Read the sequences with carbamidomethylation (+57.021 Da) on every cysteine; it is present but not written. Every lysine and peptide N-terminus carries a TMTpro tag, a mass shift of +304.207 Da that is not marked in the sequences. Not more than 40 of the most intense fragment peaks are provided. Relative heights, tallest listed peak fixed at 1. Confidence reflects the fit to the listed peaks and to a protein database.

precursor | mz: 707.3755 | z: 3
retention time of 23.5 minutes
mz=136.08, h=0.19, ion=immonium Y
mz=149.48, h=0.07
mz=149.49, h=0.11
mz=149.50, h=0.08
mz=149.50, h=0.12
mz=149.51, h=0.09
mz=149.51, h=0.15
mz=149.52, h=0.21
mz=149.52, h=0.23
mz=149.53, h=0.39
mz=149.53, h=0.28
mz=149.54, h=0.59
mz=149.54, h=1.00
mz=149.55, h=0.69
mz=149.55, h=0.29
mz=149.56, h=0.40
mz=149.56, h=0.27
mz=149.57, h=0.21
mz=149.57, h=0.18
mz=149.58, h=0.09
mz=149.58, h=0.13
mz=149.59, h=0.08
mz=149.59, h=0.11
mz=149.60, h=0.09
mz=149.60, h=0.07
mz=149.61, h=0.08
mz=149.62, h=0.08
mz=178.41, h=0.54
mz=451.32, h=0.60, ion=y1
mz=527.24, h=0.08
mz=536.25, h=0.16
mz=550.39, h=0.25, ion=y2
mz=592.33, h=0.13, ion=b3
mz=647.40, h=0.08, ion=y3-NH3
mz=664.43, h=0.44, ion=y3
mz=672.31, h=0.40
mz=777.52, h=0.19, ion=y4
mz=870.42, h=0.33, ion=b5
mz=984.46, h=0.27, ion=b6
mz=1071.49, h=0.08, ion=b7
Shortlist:
- SAEDYNSSNALNVK (99%)
Modified residues: only the fixed ones; Formula: C78[13C]14H148N20[15N]4O32; Calculated mass: 2119.1043 Da; Mass error: +0.2 ppm; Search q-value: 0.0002; From protein: Serine/threonine-protein kinase PAK 1 (PAK1, Q13153); Position in protein: 149-162; Residues whose order the peaks leave open: S1-E3, D4-Y5, S8-A10

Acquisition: The sample was taken from Homo sapiens. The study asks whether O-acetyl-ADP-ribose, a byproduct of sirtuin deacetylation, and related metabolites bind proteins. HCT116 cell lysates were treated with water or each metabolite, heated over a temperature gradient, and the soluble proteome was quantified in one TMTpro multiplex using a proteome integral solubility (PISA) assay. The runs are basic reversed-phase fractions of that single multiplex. The digestion used trypsin. The fragmentation method was HCD, and the measurements were made on Orbitrap Fusion Lumos.